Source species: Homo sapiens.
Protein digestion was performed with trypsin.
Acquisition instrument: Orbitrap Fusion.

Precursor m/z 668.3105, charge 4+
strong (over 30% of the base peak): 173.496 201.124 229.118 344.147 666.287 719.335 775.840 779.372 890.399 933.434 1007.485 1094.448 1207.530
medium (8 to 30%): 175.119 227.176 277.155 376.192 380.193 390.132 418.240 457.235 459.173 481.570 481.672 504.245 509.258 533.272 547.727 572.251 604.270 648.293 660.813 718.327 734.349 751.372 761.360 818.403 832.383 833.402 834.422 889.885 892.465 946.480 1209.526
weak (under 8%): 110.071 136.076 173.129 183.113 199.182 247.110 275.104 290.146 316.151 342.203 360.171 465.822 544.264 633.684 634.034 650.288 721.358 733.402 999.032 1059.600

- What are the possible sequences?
  LEHGDGGILDLDDILC[Carboxymethyl]DVADDKDR 99%

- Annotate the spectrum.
  110.07 [imm H] | 175.12 [y1] | 199.18 [internal IL-CO] | 201.12 [internal LD-CO] | 227.18 [internal IL] | 229.12 [internal LD] | 290.15 [y2] | 342.20 [internal ILD] | 344.15 [internal DLD] | 360.17 [y6++] | 380.19 [b3] | 390.13 [internal LC[Carboxymethyl]D] | 418.24 [y3] | 457.24 [internal LDLD] | 459.17 [internal DLDD] | 504.25 [b10++] | 533.27 [y4] | 547.73 [y9++] | 604.27 [y10++] | 648.29 [y5] | 660.81 [y11++] | 666.29 [b7] | 718.33 [y12++] | 719.34 [y6] | 751.37 [a8] | 761.36 [b8-H2O] | 775.84 [y13++] | 779.37 [b8] | 818.40 [y7] | 832.38 [y14++] | 889.89 [y15++] | 892.47 [b9] | 933.43 [y8] | 1007.49 [b10] | 1094.45 [y9] | 1207.53 [y10]

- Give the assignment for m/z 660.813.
  The peak at m/z 660.813 is assigned to y11++, which represents the last 11 residues (ILCDVADDKDR), charge 2+.

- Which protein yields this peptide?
  Partitioning defective 3 homolog (PARD3, Q8TEW0), residues 51 to 74.

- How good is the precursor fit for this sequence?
  The expected m/z is 668.3104, making the error +0.1 ppm.